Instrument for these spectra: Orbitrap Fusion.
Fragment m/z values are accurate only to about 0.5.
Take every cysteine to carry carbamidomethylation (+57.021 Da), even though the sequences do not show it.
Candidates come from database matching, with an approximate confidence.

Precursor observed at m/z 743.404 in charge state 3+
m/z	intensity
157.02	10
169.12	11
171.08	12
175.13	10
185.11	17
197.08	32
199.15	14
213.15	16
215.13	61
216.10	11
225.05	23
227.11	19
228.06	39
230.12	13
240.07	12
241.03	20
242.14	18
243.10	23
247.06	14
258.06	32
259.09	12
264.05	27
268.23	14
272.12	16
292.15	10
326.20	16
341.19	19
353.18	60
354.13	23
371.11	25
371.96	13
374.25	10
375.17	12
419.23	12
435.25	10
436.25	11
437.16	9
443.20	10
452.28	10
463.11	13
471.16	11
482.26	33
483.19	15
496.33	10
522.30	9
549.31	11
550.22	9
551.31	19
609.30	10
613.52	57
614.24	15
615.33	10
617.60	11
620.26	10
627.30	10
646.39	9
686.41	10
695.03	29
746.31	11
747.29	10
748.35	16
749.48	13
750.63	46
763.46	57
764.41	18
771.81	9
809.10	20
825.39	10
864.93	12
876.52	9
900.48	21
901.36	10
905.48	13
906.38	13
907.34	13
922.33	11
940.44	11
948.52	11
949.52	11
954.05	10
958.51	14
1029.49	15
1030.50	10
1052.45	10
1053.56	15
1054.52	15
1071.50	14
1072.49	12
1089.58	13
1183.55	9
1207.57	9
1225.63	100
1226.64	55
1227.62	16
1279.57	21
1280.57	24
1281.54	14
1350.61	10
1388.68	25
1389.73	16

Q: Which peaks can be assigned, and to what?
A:
- y2+ +LK[Label:13C(6)15N(2)], 268.23
- y4+ +K[Label:13C(6)15N(2)]F, 551.31
- y6+ +PD, 763.46
- y7+ +H, 900.48
- y8+ +E, 1029.49
- y10+ +PV, 1225.63
- y10++, 613.52
- y11+ +Y, 1388.68
- y11++, 695.03
- y14++ +LVQ, 864.93
- b2+ +EL, 243.10
- b3+ +Q, 371.11
- b2-H2O+, 225.05
- b3-H2O+, 353.18
- b4-H2O+, 482.26
- a2+, 215.13
- y6+ M+1, 764.41
- y7+ M+1, 901.36
- y8+ M+1, 1030.50
- y10+ M+1, 1226.64
- y11+ M+1, 1389.73

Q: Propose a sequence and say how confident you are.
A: ELQELVQYPVEHPDK[Label:13C(6)15N(2)]FLK[Label:13C(6)15N(2)], near certain, 99%

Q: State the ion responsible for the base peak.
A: mz=1225.63; ion=y10+; description=the last 10 residues (PVEHPDKFLK), charge 1+